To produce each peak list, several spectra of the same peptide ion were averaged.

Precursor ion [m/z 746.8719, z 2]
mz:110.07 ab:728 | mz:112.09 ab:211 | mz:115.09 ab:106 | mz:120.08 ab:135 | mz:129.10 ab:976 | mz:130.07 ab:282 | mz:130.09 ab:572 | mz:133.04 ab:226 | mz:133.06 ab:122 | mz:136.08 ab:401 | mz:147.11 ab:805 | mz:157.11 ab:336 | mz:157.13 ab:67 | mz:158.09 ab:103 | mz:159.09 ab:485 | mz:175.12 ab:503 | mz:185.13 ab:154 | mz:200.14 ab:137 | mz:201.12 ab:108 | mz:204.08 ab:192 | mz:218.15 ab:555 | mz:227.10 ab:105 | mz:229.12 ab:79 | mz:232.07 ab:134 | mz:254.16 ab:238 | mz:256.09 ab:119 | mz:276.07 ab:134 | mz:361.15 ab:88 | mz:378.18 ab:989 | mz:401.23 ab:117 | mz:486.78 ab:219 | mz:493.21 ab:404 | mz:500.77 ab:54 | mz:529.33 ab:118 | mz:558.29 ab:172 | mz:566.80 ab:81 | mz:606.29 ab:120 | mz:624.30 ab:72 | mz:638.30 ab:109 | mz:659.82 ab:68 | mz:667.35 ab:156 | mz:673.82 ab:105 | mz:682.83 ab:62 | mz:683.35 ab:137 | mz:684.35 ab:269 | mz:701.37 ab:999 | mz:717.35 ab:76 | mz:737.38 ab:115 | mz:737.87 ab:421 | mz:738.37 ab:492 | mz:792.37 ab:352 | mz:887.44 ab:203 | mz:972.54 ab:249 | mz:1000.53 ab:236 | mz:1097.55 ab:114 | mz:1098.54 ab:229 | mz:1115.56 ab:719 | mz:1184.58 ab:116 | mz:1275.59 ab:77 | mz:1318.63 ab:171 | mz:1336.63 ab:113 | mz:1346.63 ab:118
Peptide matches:
- RPFKGDWLDC(cam)AK | 0.99
Molecular formula: C67H101N19O18S
Cleavages seen: 10 of 11
Source protein: ATP-dependent 6-phosphofructokinase isozyme 1 (pfkA, P0A796)
Species: Escherichia coli
Residues the ladder does not order: G5-D6
Peaks accounted for:
ion	m/z
y1	147.11
y2	218.15
y3	378.18
y4	493.21
y5	606.29
y6	792.37
y11	1336.63
b2	254.16
b3	401.23
b4	529.33
b6	701.37
b7	887.44
b8	1000.53
b8 2+	500.77
b9	1115.56
b9 2+	558.29
b10	1275.59
b10 2+	638.30
b11	1346.63
b11 2+	673.82
y1-H2O	129.10
y1-NH3	130.09
y2-H2O	200.14
y2-NH3	201.12
y3-NH3	361.15
y11-H2O	1318.63
b6-NH3	684.35
b9-H2O	1097.55
b9-NH3	1098.54
a8	972.54
prec-H2O 2+	737.87
prec-NH3 2+	738.37
internal C(cam)A-CO	204.08
internal LD	229.12
internal C(cam)A	232.07
internal DC(cam)	276.07
immonium R-NH3	112.09
immonium F	120.08
immonium C(cam)	133.04
immonium W	159.09

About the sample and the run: The biological source of the sample is Escherichia coli. Fragmented using HCD.